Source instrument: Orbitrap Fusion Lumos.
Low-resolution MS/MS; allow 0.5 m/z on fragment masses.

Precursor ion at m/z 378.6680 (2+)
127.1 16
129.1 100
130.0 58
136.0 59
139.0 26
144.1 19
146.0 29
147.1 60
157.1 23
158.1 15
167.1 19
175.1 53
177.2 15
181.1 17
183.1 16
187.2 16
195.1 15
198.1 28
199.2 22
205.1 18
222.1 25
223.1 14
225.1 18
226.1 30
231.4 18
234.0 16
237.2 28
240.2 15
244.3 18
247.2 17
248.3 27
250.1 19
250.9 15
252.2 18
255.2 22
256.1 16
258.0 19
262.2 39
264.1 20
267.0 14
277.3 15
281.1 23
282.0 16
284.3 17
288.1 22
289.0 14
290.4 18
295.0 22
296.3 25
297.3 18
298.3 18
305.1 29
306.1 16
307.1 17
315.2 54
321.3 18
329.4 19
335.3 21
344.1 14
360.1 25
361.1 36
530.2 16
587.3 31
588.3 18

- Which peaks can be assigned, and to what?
  b2 = 129.1, y1 = 147.1, y2 = 248.3, y3 = 305.1, y6-H3PO4 = 530.2, y7-H3PO4 = 587.3

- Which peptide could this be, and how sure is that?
  AGGS(ph)VGTK
Confidence: 99%